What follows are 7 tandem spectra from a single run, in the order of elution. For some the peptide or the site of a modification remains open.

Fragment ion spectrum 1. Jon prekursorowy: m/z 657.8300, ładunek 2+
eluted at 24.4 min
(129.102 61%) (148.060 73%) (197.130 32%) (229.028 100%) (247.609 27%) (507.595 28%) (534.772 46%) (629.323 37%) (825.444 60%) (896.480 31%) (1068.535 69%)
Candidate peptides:
1. KK[+57.0215]DEAPVADGVE | outside chance
2. KKD[+57.0215]EAPVADGVE | outside chance
3. KKDE[+57.0215]APVADGVE | outside chance
Assigned peaks, assuming the first:
148.060,y1
629.323,b5
825.444,b7
896.480,b8
1068.535,b10
534.772,b10 2+
197.130,internal PV

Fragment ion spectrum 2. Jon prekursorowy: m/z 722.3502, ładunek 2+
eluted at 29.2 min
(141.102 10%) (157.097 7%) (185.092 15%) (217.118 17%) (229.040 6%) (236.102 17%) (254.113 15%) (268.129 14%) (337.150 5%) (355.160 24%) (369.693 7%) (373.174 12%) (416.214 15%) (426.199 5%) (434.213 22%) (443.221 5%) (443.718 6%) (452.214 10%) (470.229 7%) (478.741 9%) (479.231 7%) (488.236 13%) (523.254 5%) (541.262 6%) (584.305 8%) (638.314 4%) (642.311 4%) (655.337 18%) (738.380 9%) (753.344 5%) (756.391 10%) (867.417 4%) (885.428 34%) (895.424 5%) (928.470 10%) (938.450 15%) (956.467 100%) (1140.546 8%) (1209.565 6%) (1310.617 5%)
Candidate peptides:
1. [+57.0215]-KETPAATEAPSSTP | outside chance
2. K[+57.0215]ETPAATEAPSSTP | outside chance
3. KE[+57.0215]TPAATEAPSSTP | outside chance
Assigned peaks, assuming the first:
217.118,y2
488.236,y5
416.214,b3
584.305,b5
655.337,b6
756.391,b7
885.428,b8
443.221,b8 2+
956.467,b9
478.741,b9 2+
1140.546,b11
373.174,y4-H2O
470.229,y5-H2O
541.262,y6-H2O
638.314,b6-NH3
738.380,b7-H2O
369.693,b7-H2O 2+
867.417,b8-H2O
434.213,b8-H2O 2+
938.450,b9-H2O
1209.565,b12-H2O
1310.617,b13-H2O
928.470,a9
157.097,internal PS-CO
185.092,internal PS

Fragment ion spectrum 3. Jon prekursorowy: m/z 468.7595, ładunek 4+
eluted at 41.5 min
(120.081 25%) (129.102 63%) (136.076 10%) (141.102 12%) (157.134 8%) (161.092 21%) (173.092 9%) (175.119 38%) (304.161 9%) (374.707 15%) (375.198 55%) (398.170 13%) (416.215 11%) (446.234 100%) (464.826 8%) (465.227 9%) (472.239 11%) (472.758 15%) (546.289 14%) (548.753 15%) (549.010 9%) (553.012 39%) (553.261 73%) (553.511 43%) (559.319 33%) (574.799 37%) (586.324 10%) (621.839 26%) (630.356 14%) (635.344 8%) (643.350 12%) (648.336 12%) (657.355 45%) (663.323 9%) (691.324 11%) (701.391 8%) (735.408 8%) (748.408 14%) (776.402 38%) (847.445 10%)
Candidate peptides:
1. KDIDGK[+57.0215]KDITAALAAER | uncertain
2. KD[+57.0215]IDGKKDITAALAAER | outside chance
3. KDID[+57.0215]GKKDITAALAAER | outside chance
Assigned peaks, assuming the first:
175.119,y1
304.161,y2
375.198,y3
446.234,y4
559.319,y5
630.356,y6
701.391,y7
472.239,b4
586.324,b10 2+
621.839,b11 2+
657.355,b12 2+

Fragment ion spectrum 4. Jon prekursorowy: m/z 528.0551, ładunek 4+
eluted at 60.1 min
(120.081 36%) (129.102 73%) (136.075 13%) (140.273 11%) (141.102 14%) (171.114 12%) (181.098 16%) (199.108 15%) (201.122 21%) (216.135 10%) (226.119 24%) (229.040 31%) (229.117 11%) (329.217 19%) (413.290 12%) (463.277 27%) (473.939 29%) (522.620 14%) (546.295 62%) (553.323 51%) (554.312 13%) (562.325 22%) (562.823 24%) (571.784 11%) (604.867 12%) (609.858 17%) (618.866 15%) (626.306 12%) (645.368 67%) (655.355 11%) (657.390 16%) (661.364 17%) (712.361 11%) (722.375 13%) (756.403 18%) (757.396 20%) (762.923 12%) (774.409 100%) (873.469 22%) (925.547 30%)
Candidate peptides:
1. KK[+57.0215]VPQVSTPTLVEVSRNLG | outside chance
Assigned peaks:
546.295,y5
645.368,y6
774.409,y7
873.469,y8
413.290,b3
925.547,b8
463.277,b8 2+
562.325,b10 2+
618.866,b11 2+
171.114,y2-H2O
756.403,y7-H2O
553.323,b10-H2O 2+
609.858,b11-H2O 2+
181.098,internal TP-H2O
199.108,internal TP
201.122,internal VE-CO
226.119,internal PQ
229.117,internal VE
562.823,b10 2+ 13C

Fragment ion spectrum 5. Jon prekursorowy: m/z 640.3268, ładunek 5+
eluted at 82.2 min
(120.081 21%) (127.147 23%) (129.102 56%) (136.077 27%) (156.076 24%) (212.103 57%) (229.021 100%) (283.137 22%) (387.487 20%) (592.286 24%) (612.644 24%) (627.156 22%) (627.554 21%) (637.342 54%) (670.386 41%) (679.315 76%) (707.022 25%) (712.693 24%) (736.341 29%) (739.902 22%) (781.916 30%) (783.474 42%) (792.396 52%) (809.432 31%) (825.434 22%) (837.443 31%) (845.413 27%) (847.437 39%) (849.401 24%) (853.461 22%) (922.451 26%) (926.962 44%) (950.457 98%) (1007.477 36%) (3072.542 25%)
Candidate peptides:
1. KK[+57.0215]VADALTNAVAHVDDM[+15.9949]PNALSALSDLHAH | outside chance
2. KKVAD[+57.0215]ALTNAVAHVDDM[+15.9949]PNALSALSDLHAH | outside chance
Assigned peaks, assuming the first:
156.076,y1
592.286,y5
679.315,y6
792.396,y7
950.457,y9
670.386,b6
783.474,b7
926.962,b17 2+
845.413,y8-H2O
283.137,internal PNA

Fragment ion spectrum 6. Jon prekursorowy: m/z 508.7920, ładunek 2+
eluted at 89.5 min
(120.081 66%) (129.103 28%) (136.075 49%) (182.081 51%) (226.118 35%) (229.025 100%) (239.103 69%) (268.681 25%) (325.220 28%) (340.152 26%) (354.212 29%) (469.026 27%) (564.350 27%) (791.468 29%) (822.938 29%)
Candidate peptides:
1. PQKPIITGY | secure
Assigned peaks:
182.081,y1
239.103,y2
340.152,y3
791.468,y7
226.118,b2
354.212,b3
564.350,b5
136.075,imm. Y

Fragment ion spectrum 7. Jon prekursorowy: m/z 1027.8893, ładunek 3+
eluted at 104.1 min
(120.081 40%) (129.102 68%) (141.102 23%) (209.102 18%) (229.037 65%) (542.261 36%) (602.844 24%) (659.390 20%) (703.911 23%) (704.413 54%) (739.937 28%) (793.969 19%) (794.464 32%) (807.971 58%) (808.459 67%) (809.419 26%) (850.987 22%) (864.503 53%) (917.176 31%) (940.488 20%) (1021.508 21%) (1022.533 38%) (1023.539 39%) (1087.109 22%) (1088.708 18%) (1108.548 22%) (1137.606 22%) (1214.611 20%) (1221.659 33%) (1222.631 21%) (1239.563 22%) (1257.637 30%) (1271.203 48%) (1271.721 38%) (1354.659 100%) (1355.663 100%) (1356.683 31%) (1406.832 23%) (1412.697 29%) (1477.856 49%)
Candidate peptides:
1. KLLSH[+57.0215]C[+57.0215]LLVTLAAHLPAEFTPAVHASLD | outside chance
Assigned peaks:
542.261,y5
809.419,y8
1354.659,y13
1406.832,b12
703.911,b12 2+
1477.856,b13
807.971,b14 2+
864.503,b15 2+
602.844,b10-H2O 2+
659.390,b11-H2O 2+
120.081,imm. F
1355.663,y13 13C

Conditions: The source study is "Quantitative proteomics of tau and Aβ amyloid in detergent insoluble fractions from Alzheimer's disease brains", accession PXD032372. Derived from Homo sapiens. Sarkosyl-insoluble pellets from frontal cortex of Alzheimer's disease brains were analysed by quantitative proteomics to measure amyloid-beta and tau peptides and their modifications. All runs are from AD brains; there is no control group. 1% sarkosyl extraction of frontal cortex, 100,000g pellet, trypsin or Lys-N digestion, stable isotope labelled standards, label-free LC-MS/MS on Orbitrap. Sample details: material: frontal cortex; clinical group: Alzheimer's disease. Cleavage enzyme: Lys-N. Instrument: Orbitrap Eclipse, HCD.